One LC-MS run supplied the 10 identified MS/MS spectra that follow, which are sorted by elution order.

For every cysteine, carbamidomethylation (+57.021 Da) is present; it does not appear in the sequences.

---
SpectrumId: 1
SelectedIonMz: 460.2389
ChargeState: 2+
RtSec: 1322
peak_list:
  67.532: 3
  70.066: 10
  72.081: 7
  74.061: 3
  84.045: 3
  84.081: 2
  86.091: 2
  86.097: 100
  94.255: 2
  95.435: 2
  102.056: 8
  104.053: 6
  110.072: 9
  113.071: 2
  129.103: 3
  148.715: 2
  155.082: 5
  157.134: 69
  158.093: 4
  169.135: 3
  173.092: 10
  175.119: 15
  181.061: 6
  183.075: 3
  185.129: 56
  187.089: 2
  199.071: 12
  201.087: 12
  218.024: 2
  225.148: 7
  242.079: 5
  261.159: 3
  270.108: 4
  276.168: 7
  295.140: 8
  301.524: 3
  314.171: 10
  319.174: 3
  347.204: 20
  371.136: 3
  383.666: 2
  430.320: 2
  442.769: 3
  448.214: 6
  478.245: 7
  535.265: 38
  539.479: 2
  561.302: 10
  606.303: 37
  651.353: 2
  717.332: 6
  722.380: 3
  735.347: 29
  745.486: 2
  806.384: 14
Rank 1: LAEAGMATR (confident, 99%)
Error: +4.3 ppm; Bond coverage: 8 of 8; Protein's organism: Streptomyces peucetius; Observed mass: 918.463 Da
Matched peaks: 74.061 immonium T, 84.045 immonium E-H2O, 86.097 immonium L/I, 102.056 immonium E, 104.053 immonium M, 155.082 internal AT-H2O, 157.134 a2, 158.093 y1-NH3, 173.092 internal AT, 175.119 y1, 183.075 internal AE-H2O, 185.129 b2, 201.087 internal AE, 276.168 y2, 295.140 y6-NH3²⁺, 314.171 b3, 347.204 y3, 478.245 y4, 535.265 y5, 606.303 y6, 717.332 y7-H2O, 735.347 y7, 806.384 y8

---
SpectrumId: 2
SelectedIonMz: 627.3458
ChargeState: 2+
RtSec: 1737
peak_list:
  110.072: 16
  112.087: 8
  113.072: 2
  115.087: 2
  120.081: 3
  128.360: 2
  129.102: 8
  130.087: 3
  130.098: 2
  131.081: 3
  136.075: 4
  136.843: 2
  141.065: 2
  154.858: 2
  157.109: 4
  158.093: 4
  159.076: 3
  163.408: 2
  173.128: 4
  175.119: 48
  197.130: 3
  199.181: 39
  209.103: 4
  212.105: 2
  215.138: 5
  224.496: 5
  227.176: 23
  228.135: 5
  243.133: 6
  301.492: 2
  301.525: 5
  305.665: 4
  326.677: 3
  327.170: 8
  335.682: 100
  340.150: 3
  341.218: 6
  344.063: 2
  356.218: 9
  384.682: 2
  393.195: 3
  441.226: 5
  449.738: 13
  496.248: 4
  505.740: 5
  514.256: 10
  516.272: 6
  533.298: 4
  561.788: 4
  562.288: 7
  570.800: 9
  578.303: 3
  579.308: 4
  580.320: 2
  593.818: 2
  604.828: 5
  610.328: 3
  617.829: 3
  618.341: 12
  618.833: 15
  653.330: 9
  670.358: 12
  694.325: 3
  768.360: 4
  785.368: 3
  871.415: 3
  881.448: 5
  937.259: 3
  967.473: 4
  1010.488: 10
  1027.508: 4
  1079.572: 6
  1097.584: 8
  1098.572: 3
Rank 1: IIEIDHAMRR (confident, 99%)
Error: +4.8 ppm; Bond coverage: 7 of 9; Observed mass: 1252.677 Da
Matched peaks: 110.072 immonium H, 112.087 immonium R-NH3, 157.109 y1-H2O, 158.093 y1-NH3, 175.119 y1, 199.181 a2, 209.103 internal HA, 215.138 internal IE-CO, 227.176 b2, 243.133 internal IE, 327.170 y5-NH3²⁺, 335.682 y5²⁺, 356.218 b3, 384.682 y6-NH3²⁺, 393.195 y6²⁺, 441.226 y7-NH3²⁺, 449.738 y7²⁺, 496.248 internal HAMR, 505.740 y8-NH3²⁺, 514.256 y8²⁺, 516.272 y4-NH3, 533.298 y4, 562.288 y9-NH3²⁺, 570.800 y9²⁺, 618.341 prec-H2O²⁺, 618.833 prec-NH3²⁺, 653.330 y5-NH3, 670.358 y5, 768.360 y6-NH3, 881.448 y7-NH3, 1010.488 y8-NH3, 1027.508 y8, 1079.572 b9

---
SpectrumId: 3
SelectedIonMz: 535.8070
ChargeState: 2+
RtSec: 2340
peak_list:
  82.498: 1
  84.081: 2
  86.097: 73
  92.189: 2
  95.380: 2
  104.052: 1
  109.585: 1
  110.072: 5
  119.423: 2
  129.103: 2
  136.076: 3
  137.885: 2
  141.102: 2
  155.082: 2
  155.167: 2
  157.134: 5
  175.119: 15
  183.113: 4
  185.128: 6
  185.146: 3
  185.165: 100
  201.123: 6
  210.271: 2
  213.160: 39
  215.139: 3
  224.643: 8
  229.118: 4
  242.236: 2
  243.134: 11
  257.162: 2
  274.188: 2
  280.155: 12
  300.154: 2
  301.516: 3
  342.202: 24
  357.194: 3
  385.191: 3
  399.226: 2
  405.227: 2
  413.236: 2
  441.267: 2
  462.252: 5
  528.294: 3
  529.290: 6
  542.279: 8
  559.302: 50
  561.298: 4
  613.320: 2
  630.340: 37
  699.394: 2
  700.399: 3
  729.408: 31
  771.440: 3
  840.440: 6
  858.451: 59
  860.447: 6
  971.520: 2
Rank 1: VIEVAPGMVR (confident, 99%)
Error: +3.8 ppm; Bond coverage: 8 of 9; Observed mass: 1069.599 Da
Matched peaks: 86.097 immonium L/I, 104.052 immonium M, 155.082 internal PG, 175.119 y1, 185.165 a2, 201.123 internal EV-CO, 213.160 b2, 215.139 internal IE-CO, 229.118 internal EV, 243.134 internal IE, 257.162 y2-NH3, 274.188 y2, 280.155 y5²⁺, 300.154 internal EVA, 342.202 b3, 385.191 internal PGMV, 405.227 y3, 441.267 b4, 462.252 y4, 542.279 y5-NH3, 559.302 y5, 630.340 y6, 729.408 y7, 840.440 y8-H2O, 858.451 y8

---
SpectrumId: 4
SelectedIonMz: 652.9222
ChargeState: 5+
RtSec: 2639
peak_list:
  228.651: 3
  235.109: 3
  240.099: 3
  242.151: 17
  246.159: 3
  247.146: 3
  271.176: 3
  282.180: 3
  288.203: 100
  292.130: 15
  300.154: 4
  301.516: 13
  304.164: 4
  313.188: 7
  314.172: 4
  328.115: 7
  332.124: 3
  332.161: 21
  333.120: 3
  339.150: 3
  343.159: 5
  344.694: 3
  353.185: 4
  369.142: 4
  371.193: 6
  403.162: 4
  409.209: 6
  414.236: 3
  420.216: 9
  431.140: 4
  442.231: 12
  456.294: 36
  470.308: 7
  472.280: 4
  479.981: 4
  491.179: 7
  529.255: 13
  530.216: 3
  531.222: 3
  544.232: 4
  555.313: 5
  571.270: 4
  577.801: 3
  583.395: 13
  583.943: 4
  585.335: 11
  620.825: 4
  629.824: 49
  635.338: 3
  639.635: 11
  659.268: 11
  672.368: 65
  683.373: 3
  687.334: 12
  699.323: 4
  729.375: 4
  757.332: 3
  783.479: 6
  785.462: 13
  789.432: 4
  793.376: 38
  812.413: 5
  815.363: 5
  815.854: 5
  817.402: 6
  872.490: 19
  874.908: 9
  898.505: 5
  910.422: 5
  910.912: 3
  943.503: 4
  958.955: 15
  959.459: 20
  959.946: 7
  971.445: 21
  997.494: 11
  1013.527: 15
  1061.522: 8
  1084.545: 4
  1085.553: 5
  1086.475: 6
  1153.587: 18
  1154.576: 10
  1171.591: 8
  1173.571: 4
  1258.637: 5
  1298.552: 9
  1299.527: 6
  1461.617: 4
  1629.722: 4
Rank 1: AAVAELQEQGYALPAYPDDPKTDEERDIR (confident, 99%)
Error: +3.5 ppm; Bond coverage: 16 of 28; Observed mass: 3259.575 Da
Matched peaks: 242.151 b3, 271.176 y2-NH3, 282.180 internal ALP, 288.203 y2, 292.130 internal GYA, 300.154 internal VAE, 313.188 b4, 314.172 internal AEL, 328.115 internal PDD, 332.161 internal PAY, 344.694 y5²⁺, 371.193 internal ELQ, 409.209 y6²⁺, 414.236 a5, 420.216 y10³⁺, 442.231 b5, 491.179 internal YPDD, 529.255 y13³⁺, 555.313 b6, 571.270 internal PKTDE, 620.825 y10-H2O²⁺, 629.824 y10²⁺, 639.635 y16³⁺, 659.268 internal PAYPDD, 683.373 b7, 687.334 y11²⁺, 793.376 y13²⁺, 812.413 b8, 817.402 y6, 874.908 y14²⁺, 910.422 y15²⁺, 958.955 y16²⁺, 959.459 y16²⁺ isotope, 997.494 b10, 1258.637 y10

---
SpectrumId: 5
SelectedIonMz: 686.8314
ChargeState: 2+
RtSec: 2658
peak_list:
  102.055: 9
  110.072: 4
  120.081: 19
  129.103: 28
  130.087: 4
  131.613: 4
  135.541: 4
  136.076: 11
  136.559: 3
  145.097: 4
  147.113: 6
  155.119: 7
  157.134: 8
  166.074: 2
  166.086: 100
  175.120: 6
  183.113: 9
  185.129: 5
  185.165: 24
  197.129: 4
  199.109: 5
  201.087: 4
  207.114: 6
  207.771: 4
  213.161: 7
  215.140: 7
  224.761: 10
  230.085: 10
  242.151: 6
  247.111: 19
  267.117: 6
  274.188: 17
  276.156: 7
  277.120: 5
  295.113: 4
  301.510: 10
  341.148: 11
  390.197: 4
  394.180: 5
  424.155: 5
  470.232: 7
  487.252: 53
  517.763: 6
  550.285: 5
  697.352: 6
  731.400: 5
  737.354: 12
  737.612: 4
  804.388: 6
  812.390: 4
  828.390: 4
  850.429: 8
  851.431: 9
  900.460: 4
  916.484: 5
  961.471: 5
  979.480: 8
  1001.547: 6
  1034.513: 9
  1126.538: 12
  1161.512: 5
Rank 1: VM(ox)FELSYPNEK (confident, 99%)
Error: +7.4 ppm; Bond coverage: 8 of 10; Protein's organism: Streptomyces peucetius; Observed mass: 1371.648 Da
Matched peaks: 102.055 immonium E, 120.081 immonium F, 129.103 y1-H2O, 130.087 y1-NH3, 136.076 immonium Y, 147.113 y1, 183.113 b2-CH4SO, 247.111 b2, 276.156 y2, 341.148 internal PNE, 390.197 y3, 394.180 b3, 424.155 internal M(ox)FE, 470.232 y4-NH3, 487.252 y4, 737.354 y6, 850.429 y7, 851.431 y7 isotope, 961.471 y8-H2O, 979.480 y8, 1126.538 y9

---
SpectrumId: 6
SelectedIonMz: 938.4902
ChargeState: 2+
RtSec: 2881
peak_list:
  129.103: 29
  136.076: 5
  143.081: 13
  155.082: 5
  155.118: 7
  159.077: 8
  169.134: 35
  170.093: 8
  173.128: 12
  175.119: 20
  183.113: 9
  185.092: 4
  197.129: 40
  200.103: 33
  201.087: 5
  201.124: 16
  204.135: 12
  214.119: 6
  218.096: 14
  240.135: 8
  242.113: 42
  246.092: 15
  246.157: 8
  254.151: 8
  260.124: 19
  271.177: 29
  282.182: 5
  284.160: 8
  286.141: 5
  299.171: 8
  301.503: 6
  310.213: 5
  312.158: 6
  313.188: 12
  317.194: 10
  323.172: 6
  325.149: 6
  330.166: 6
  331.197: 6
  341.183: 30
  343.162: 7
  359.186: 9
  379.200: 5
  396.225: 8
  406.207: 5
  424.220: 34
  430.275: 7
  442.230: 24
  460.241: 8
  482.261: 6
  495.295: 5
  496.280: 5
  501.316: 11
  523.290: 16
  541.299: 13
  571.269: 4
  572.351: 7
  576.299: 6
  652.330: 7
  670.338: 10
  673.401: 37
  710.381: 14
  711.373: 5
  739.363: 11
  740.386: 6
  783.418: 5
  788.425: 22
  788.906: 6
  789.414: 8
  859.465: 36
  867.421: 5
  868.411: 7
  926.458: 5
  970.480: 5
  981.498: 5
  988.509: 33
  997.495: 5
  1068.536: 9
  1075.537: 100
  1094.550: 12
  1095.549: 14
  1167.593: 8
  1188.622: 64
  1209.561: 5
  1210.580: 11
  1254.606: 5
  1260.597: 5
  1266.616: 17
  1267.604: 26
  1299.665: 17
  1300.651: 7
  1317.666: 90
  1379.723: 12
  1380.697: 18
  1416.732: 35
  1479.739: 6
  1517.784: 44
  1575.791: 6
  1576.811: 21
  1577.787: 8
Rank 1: TGTVTVELSEADTAALAAR (confident, 99%)
Error: +3.9 ppm; Bond coverage: 17 of 18; Observed mass: 1874.966 Da
Matched peaks: 143.081 internal AA, 159.077 b2, 173.128 internal TV-CO, 175.119 y1, 183.113 internal TV-H2O, 201.087 internal EA, 201.124 internal TV, 242.113 b3-H2O, 246.157 y2, 260.124 b3, 312.158 internal TVE-H2O, 317.194 y3, 330.166 internal TVE, 341.183 b4-H2O, 430.275 y4, 442.230 b5-H2O, 460.241 b5, 501.316 y5, 541.299 b6-H2O, 572.351 y6, 670.338 b7-H2O, 673.401 y7, 783.418 b8-H2O, 788.425 y8, 859.465 y9, 988.509 y10, 1075.537 y11, 1188.622 y12, 1299.665 y13-H2O, 1317.666 y13, 1416.732 y14, 1517.784 y15

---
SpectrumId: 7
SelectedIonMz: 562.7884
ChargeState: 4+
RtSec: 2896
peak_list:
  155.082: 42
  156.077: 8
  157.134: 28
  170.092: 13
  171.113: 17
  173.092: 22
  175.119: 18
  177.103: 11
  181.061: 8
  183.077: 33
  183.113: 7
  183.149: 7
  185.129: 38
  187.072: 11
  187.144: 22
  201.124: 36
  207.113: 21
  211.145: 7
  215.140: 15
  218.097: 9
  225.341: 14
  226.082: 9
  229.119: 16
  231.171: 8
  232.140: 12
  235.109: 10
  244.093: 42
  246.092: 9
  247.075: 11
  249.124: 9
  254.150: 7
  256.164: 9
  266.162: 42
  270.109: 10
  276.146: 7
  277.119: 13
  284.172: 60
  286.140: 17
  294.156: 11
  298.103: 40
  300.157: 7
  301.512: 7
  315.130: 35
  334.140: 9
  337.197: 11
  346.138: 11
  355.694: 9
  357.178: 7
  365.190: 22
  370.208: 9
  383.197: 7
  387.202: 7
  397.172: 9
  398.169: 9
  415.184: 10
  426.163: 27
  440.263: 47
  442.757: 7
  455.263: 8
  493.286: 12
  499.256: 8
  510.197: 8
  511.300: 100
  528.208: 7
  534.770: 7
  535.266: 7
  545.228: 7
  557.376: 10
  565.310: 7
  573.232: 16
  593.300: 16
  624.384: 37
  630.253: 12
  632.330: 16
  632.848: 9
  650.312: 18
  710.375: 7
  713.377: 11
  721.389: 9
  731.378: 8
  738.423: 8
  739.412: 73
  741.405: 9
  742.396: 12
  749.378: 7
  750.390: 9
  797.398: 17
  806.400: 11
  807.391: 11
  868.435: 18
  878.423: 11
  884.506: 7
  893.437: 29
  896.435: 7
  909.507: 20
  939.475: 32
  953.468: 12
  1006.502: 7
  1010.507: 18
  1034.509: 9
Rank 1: EADQFGVKTSFEGIDIAGVHK (fairly confident, 90%)
Error: +3.3 ppm; Bond coverage: 6 of 20; Protein's organism: Streptomyces peucetius; Observed mass: 2247.124 Da
Matched peaks: 173.092 a2, 183.077 b2-H2O, 266.162 y2-H2O, 284.172 y2, 286.140 internal GID, 294.156 internal GVH, 298.103 b3-H2O, 300.157 internal EGI, 315.130 internal ADQ, 334.140 internal FEG, 357.178 internal DIAG, 370.208 y7²⁺, 415.184 internal EGID, 426.163 b4-H2O, 440.263 y4, 455.263 y9²⁺, 511.300 y5, 573.232 b5-H2O, 624.384 y6, 630.253 b6-H2O, 739.412 y7, 742.396 y14-H2O²⁺, 896.435 b17-NH3²⁺, 909.507 y9

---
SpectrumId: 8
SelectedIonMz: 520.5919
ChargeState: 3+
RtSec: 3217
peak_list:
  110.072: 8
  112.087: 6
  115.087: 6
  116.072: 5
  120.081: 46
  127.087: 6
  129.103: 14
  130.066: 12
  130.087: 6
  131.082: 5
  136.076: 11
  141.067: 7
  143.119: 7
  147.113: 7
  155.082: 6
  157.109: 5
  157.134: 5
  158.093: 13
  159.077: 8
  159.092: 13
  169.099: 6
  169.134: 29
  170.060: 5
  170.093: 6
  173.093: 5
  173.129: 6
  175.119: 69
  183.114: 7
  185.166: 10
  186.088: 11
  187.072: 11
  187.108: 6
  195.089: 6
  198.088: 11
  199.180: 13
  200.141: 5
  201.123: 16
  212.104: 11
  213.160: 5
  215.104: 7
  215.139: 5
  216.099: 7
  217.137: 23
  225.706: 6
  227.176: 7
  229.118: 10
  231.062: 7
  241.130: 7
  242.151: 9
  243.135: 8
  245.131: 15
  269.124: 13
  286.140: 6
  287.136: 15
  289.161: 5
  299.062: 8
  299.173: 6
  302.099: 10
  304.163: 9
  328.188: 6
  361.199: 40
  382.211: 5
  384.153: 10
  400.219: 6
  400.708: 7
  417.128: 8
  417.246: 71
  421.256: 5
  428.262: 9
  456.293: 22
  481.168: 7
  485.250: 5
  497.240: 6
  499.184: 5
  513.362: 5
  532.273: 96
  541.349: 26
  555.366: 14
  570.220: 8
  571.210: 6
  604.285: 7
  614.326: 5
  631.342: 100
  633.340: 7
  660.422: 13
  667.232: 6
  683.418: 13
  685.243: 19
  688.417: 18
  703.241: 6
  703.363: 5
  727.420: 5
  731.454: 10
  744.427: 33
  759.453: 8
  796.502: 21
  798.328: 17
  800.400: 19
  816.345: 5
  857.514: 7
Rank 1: GGTADDADLLVDLER (confident, 99%)
Error: +4.1 ppm; Bond coverage: 9 of 14; Observed mass: 1558.754 Da
Matched peaks: 112.087 immonium R-NH3, 131.082 internal GT-CO, 141.067 internal GT-H2O, 155.082 internal TA-H2O, 157.109 y1-H2O, 158.093 y1-NH3, 159.077 internal GT, 173.093 internal TA, 175.119 y1, 185.166 internal LV-CO, 187.072 internal AD, 187.108 internal VD-CO, 198.088 b3-H2O, 199.180 internal LL-CO, 201.123 internal DL-CO, 213.160 internal LV, 215.104 internal VD, 215.139 internal LE-CO, 216.099 b3, 227.176 internal LL, 229.118 internal DL, 231.062 internal DD, 243.135 internal LE, 269.124 b4-H2O, 287.136 b4, 302.099 internal ADD, 304.163 y2, 328.188 internal LVD, 384.153 b5-H2O, 400.219 y3-NH3, 417.128 internal DDAD, 417.246 y3, 499.184 b6-H2O, 532.273 y4, 570.220 b7-H2O, 631.342 y5, 685.243 b8-H2O, 744.427 y6, 798.328 b9-H2O, 816.345 b9, 857.514 y7

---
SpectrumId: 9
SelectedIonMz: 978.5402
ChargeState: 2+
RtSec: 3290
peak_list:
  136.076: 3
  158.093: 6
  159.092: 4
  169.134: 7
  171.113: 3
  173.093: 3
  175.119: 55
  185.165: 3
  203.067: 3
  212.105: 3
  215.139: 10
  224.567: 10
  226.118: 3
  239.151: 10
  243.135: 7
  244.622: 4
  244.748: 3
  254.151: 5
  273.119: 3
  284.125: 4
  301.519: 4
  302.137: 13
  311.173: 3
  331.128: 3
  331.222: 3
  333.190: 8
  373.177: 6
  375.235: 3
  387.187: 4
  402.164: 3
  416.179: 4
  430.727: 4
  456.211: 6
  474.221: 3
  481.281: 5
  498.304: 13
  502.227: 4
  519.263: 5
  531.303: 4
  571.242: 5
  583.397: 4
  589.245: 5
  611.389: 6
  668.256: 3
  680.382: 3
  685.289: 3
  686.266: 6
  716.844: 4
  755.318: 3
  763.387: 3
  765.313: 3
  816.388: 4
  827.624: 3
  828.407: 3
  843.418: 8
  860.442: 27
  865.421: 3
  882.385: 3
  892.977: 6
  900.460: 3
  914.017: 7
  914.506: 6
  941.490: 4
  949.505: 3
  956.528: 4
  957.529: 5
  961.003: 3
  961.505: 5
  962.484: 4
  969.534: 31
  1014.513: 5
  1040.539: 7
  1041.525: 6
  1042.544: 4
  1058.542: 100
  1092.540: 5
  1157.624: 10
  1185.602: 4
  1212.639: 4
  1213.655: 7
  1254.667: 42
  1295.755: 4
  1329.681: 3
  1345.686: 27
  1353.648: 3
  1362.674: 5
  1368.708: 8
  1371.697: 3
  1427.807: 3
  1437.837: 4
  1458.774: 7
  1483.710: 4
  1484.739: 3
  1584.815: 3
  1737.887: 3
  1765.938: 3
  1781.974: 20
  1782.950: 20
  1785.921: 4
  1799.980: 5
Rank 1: EIVRLPGVNLGFAAQTDR (confident, 99%)
Error: +3.6 ppm; Bond coverage: 9 of 17; Observed mass: 1955.066 Da
Matched peaks: 158.093 y1-NH3, 175.119 y1, 215.139 a2, 243.135 b2, 254.151 internal PGV, 273.119 y2-NH3, 373.177 y3-H2O, 416.179 internal AQTD, 481.281 b4-NH3, 498.304 b4, 502.227 y4-NH3, 519.263 y4, 583.397 a5, 611.389 b5, 865.421 y8, 914.017 y17²⁺, 969.534 prec-H2O²⁺, 1092.540 y10, 1295.755 b12, 1345.686 y13, 1437.837 b14, 1458.774 y14, 1781.974 b17
Probably mixed in: SDVATDNPVPTPPFWGTR (2+), giving 203.067 b2, 302.137 b3, 333.190 y3, 474.221 b5, 589.245 b6, 763.387 y6, 860.442 y7, 1058.542 y9, 1254.667 y11, 1368.708 y12

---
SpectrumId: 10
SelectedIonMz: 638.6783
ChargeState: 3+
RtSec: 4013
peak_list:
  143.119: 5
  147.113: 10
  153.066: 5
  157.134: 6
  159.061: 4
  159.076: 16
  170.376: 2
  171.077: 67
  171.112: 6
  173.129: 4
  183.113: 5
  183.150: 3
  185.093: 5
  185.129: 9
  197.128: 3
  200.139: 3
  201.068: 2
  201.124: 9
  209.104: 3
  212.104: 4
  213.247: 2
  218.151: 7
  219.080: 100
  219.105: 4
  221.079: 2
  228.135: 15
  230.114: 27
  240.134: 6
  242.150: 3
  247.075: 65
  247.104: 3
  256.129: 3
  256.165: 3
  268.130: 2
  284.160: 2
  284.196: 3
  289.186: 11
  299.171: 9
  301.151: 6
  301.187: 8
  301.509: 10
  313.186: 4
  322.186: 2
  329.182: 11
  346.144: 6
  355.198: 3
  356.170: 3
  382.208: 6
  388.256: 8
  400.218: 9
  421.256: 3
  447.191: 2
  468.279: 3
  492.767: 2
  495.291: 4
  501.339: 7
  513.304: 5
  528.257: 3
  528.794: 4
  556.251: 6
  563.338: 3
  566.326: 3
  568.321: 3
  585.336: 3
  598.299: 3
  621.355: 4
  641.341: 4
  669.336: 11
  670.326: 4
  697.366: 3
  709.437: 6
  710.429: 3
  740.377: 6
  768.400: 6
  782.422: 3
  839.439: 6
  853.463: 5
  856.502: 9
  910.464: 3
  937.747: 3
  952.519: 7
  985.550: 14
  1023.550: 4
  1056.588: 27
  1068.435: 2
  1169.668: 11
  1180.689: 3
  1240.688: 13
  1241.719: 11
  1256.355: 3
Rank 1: DMVTGAVALAEFAHIVAAK (confident, 99%)
Error: +2.6 ppm; Bond coverage: 13 of 18; Protein's organism: Streptomyces peucetius; Observed mass: 1913.013 Da
Matched peaks: 143.119 internal AV-CO, 147.113 y1, 157.134 internal AL-CO, 159.076 internal TG, 171.112 internal AV, 185.129 internal AL, 200.139 y2-H2O, 201.124 y2-NH3, 209.104 internal AH, 212.104 internal TGA-H2O, 218.151 y2, 219.080 a2, 228.135 internal GAV, 230.114 internal TGA, 242.150 internal AVA, 247.075 b2, 256.165 internal ALA, 284.196 internal VAL, 289.186 y3, 299.171 internal GAVA, 322.186 internal AHI, 329.182 internal VTGA, 346.144 b3, 356.170 internal FAH, 388.256 y4, 421.256 internal AHIV, 447.191 b4, 501.339 y5, 528.794 y10²⁺, 585.336 y11²⁺, 709.437 y7, 856.502 y8, 985.550 y9, 1056.588 y10, 1169.668 y11

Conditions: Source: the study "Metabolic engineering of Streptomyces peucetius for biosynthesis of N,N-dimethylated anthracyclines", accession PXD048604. The origin of the sample is Streptomyces peucetius subsp. caesius. Protease for the digest: trypsin. The peptide ions were fragmented by HCD; the mass spectrometer was Q Exactive HF.